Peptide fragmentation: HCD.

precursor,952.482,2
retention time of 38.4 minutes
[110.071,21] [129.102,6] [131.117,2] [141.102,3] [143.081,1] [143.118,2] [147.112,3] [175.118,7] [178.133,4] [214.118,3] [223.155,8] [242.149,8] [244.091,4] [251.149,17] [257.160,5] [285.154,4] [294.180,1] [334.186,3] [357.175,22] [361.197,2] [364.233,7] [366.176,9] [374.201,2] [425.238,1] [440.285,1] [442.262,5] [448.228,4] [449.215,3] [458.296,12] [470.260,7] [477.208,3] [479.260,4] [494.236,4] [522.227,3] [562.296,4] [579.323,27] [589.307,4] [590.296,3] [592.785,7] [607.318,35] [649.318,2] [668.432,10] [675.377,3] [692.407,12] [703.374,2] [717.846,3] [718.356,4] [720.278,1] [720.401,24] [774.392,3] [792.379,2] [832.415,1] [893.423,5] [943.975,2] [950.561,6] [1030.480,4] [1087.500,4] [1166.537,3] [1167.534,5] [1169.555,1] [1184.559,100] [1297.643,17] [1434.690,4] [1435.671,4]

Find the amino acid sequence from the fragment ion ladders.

The neutral mass of the precursor (m/z 952.482, 2+) is 1902.949 Da.

Take water plus a proton (19.018) as the start and read the y series from the C-terminus:
y1 175.118: +156.100 = R
y2 361.197: +186.079 = W
y3 448.228: +87.031 = S
y(n) 792.379: +344.151 = residues left unassigned
y(n) 893.423: +101.044 = T
y(n) 1030.480: +137.057 = H
y(n) 1087.500: +57.020 = G
y(n) 1184.559: +97.059 = P
y(n) 1297.643: +113.084 = L/I
y(n) 1434.690: +137.047 = H
The last y ion falls 469.27 short of MH+, which corresponds to residues left unassigned

b ladder, read from the N-terminal end, beginning with a proton (1.007):
b2 242.149: +241.142 = a gap that could be L/I + Q
b3 357.175: +115.026 = D
b4 470.260: +113.085 = L/I
b5 607.318: +137.058 = H
b6 720.401: +113.083 = L/I

That gives [241.142 Da]DLHLPGHT[344.151 Da]SWR; these steps do not settle the rest. L = Leu or Ile.

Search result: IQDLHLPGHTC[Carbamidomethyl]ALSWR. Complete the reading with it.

The gap of 241.142 is IQ, calculated 241.143.
The gap of 344.151 is C[Carbamidomethyl]AL, calculated 344.152.
Peptide mass: 1902.952 Da (calculated).

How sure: 99%
Peak identities:
  175.118 y1
  361.197 y2
  448.228 y3
  792.379 y6
  893.423 y7
  1030.480 y8
  1087.500 y9
  1184.559 y10
  592.785 y10 2+
  1297.643 y11
  649.318 y11 2+
  1434.690 y12
  717.846 y12 2+
  774.392 y13 2+
  242.149 b2
  357.175 b3
  470.260 b4
  607.318 b5
  720.401 b6
  1166.537 y10-H2O
  1167.534 y10-NH3
  589.307 b5-H2O
  590.296 b5-NH3
  703.374 b6-NH3
  442.262 a4
  579.323 a5
  692.407 a6
  943.975 precursor-NH3 2+
  223.155 int(LH-CO)
  244.091 int(QD)
  251.149 int(LH)
  364.233 int(LHL)
  366.176 int(DLH)
  479.260 int(DLHL)
  494.236 int(QDLH)
  110.071 imm(H)